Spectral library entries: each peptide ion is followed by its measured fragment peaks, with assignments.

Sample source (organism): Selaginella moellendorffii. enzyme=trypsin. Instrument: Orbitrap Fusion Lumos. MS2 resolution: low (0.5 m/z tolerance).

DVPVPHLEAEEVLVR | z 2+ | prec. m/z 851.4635
583.48|7 603.59|9
622.56|7 645.71|8 [b6]
646.77|92 [y11++] 647.61|7
670.63|8 680.10|9
738.11|8 744.79|100 [y6 or y13++]
745.81|26 758.57|8 [b7]
771.59|13 783.10|7
784.35|10 793.97|44 [y14++]
794.79|28 799.62|7
803.76|11 806.98|8
808.48|8 811.51|10
815.71|11 [y7] 816.95|10
817.84|9 819.79|14
820.71|8 822.35|8
824.66|19 828.77|11
830.07|21 831.72|8
833.38|25 834.38|37
835.37|13 836.84|15
838.04|12 839.53|24
840.46|10 841.47|8
842.67|41 [prec-H2O++] 843.68|9
844.68|7 881.59|7
913.85|7 944.67|10 [y8]
947.07|8 984.35|11
1013.29|20 1057.88|11 [y9]
1058.87|10 1059.85|8
1067.35|11 1080.78|9
1101.77|7 1156.97|11
1190.02|10 1216.76|7 [b11]
1217.79|7 1291.94|30 [y11]
1292.96|36 1294.05|9
1431.84|14 1433.04|9
Estimated probability: 98%

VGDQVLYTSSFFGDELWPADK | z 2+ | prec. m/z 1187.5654
430.41|47 [y4] 431.32|20
657.86|18 858.67|16 [y7 or b8-H2O]
876.88|17 [b8] 942.46|18
943.51|22 974.68|16
991.78|22 1003.87|24
1030.68|48 [y9] 1031.70|35 [y9 isotope]
1037.39|31 1096.40|44
1105.63|16 1109.65|16
1113.04|17 1115.23|17
1119.17|17 1129.86|18
1132.52|19 1143.85|17
1148.80|17 1156.47|35
1161.10|22 1161.71|23
1163.64|20 1164.80|23
1169.81|100 1170.86|36
1177.84|20 [y10] 1178.88|22 [prec-H2O++]
1311.13|22 1315.72|19
1318.23|60 1324.95|28 [y11]
1326.02|21 [y11 isotope] 1327.02|18
1360.16|18 1373.97|20 [a13]
1383.51|16 1384.36|25
1389.54|21 1411.92|26 [y12]
1412.88|24 [y12 isotope] 1434.90|17
1440.07|17 1498.96|36 [y13]
1500.02|43 [b14-NH3] 1574.54|22
1576.67|28 1600.04|79 [y14]
1601.12|46 [y14 isotope] 1646.62|28
1759.24|20 [b16] 1760.15|26 [b16 isotope]
1763.13|43 [y15] 1765.11|19
1877.18|17 1927.28|17 [b17-H2O]
1928.20|50 [b17-NH3] 1945.32|64 [b17]
1946.31|82 [b17 isotope] 1947.34|17
Estimated probability: 99%